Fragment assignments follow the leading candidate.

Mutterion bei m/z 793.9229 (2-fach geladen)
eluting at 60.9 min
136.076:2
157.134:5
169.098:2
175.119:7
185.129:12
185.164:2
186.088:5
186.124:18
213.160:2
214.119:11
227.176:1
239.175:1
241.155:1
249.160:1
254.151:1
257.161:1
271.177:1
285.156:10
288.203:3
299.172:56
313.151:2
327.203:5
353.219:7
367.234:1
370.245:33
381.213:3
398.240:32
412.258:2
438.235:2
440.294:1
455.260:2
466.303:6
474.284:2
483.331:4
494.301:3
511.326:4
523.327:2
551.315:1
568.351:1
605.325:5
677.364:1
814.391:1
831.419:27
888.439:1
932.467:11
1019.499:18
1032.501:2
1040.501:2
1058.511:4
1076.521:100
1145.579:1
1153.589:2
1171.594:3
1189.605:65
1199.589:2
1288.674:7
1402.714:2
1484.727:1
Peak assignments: y1 (175.119); y2 (288.203); y3 (474.284); y4 (605.325); y6 (831.419); y7 (932.467); y8 (1019.499); y9 (1076.521); y10 (1189.605); y11 (1288.674); y12 (1402.714); b2 (185.129); b3 (299.172); b4 (398.240); b5 (511.326); b6 (568.351); y6-NH3 (814.391); y9-H2O (1058.511); y10-H2O (1171.594); b4-NH3 (381.213); b5-NH3 (494.301); b6-NH3 (551.315); a2 (157.134); a3 (271.177); a4 (370.245); a5 (483.331); internal-VI-CO (185.164); internal-AN (186.088); internal-NV-CO (186.124); internal-VI (213.160); internal-NV (214.119); internal-ANV (285.156); internal-NVI (327.203)
ID: LANVIGSTPEMWLR
Reliability: confident
Mods: none | Chemical formula: C71H115N19O20S | Calculated mass: 1585.8286 Da | Backbone bonds with an ion: 11 of 13 | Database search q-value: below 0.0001 | Organism: Photorhabdus laumondii | Observed mass: 1585.831 Da

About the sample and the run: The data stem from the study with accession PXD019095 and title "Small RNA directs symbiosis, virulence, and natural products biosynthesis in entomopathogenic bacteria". The sample derives from Photorhabdus laumondii. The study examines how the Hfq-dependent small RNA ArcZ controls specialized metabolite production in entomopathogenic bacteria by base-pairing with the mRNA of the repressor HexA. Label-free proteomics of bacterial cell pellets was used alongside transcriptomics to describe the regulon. enzyme=trypsin. Source instrument: Q Exactive.